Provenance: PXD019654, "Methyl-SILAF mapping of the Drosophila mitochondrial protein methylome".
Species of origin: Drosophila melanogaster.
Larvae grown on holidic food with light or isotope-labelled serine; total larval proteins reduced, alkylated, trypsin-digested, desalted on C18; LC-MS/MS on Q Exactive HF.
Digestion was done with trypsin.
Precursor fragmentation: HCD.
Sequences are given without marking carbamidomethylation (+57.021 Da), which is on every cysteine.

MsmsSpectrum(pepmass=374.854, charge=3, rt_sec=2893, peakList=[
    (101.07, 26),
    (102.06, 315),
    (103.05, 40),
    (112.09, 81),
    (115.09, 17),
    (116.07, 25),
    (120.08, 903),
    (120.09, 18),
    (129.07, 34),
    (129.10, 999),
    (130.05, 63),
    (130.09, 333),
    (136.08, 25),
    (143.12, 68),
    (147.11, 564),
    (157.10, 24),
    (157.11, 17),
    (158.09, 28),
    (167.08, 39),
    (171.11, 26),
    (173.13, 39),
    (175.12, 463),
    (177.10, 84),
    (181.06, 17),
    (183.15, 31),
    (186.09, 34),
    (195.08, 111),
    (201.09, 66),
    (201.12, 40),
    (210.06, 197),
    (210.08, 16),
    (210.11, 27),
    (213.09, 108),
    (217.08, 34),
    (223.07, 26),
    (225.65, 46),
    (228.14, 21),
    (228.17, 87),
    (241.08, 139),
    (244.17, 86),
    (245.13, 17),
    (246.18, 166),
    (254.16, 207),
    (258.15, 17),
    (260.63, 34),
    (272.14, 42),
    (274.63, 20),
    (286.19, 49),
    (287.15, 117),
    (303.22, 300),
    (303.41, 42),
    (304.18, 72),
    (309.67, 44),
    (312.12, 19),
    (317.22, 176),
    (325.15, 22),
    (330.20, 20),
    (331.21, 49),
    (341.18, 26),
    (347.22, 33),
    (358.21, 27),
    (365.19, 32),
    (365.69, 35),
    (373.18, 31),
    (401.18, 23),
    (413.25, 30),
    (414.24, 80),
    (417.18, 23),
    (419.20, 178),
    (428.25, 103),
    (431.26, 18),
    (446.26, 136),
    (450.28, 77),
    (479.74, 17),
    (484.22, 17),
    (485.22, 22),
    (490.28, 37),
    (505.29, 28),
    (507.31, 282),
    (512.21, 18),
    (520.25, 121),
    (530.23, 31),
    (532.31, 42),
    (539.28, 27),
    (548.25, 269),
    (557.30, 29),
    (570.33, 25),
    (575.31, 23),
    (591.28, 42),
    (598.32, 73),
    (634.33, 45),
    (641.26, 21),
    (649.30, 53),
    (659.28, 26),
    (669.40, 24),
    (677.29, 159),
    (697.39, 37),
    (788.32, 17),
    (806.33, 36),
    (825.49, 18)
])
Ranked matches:
* FRDEEEAVK [99%]
Mods: none
Chemical formula: C48H75N13O18
Monoisotopic mass: 1121.5353 Da
Intensity explained: 55%
Bonds covered: 7 of 8
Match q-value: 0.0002
Protein match: Succinate-semialdehyde dehydrogenase (Ssadh, Q9VBP6)
Protein positions: 420-428
Measured neutral mass: 1121.540 Da
Order not fixed by the main ion series: F1-R2
Ions assigned: 102.06 = immonium E | 112.09 = immonium R-NH3 | 120.08 = immonium F | 129.10 = y1-H2O | 130.09 = y1-NH3 | 147.11 = y1 | 210.11 = b3²⁺ | 228.17 = y2-H2O | 246.18 = y2 | 274.63 = b4²⁺ | 287.15 = b2-NH3 | 304.18 = b2 | 317.22 = y3 | 401.18 = internal RDE | 419.20 = b3 | 428.25 = y4-H2O | 446.26 = y4 | 520.25 = a4 | 548.25 = b4 | 557.30 = y5-H2O | 575.31 = y5 | 649.30 = a5 | 659.28 = b5-H2O | 677.29 = b5 | 788.32 = b6-H2O | 806.33 = b6